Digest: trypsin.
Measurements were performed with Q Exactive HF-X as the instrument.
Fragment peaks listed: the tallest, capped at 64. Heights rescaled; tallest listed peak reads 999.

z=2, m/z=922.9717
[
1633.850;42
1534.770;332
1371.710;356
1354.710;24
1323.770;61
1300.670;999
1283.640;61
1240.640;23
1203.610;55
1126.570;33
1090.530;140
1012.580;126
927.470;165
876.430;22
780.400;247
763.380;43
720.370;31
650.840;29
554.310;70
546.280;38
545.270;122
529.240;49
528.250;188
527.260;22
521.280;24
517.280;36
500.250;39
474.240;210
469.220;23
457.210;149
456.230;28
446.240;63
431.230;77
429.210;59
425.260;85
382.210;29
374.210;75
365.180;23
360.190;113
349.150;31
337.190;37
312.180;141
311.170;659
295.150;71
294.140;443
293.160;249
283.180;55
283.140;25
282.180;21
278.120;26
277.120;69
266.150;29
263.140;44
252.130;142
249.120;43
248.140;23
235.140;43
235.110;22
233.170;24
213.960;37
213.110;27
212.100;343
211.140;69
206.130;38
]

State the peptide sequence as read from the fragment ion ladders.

The precursor ion at m/z 922.9717 carries charge 2+, so its neutral mass is 1843.929 Da.

y series | from C-terminus | start H2O + H+ (19.018):
y2 312.180: +293.162 = possibly H + R
y3 425.260: +113.080 = L/I
y4 554.310: +129.050 = E
y6 780.400: +226.090 = possibly E + P
y7 927.470: +147.070 = F
y8 1090.530: +163.060 = Y
y9 1203.610: +113.080 = L/I
y10 1300.670: +97.060 = P
y11 1371.710: +71.040 = A
y12 1534.770: +163.060 = Y
y13 1633.850: +99.080 = V
From the final y ion to the full peptide (MH+): 211.09 = possibly N + P

b ions: N-terminus first, starting mass one proton (1.007):
b2 212.100: +211.093 = possibly N + P
b3 311.170: +99.070 = V
b4 474.240: +163.070 = Y
b5 545.270: +71.030 = A

Result: {211.093}VYAPLYF{226.090}EL{293.162}, incomplete where a mass is shown. L is written for L/I.

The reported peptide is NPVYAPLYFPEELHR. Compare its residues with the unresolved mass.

NP weighs 211.096, for the gap of 211.093.
PE weighs 226.095, for the gap of 226.090.
HR weighs 293.160, for the gap of 293.162.
Whole peptide: calculated 1843.926 Da, measured 1843.929.

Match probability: 99%
Identified fragments:
- 212.100: b2
- 235.110: int. YA
- 263.140: int. VY
- 282.180: int. APL
- 283.180: a3
- 293.160: b3-H2O
- 294.140: b3-NH3
- 295.150: y2-NH3
- 311.170: b3
- 312.180: y2
- 360.190: int. PVY
- 374.210: int. PLY
- 425.260: y3
- 431.230: int. PVYA
- 446.240: a4
- 456.230: b4-H2O
- 457.210: b4-NH3
- 474.240: b4
- 517.280: a5
- 521.280: int. PLYF
- 527.260: b5-H2O
- 528.250: b5-NH3
- 545.270: b5
- 554.310: y4
- 650.840: y10²⁺
- 763.380: y6-NH3
- 780.400: y6
- 927.470: y7
- 1090.530: y8
- 1203.610: y9
- 1283.640: y10-NH3
- 1300.670: y10
- 1371.710: y11
- 1534.770: y12
- 1633.850: y13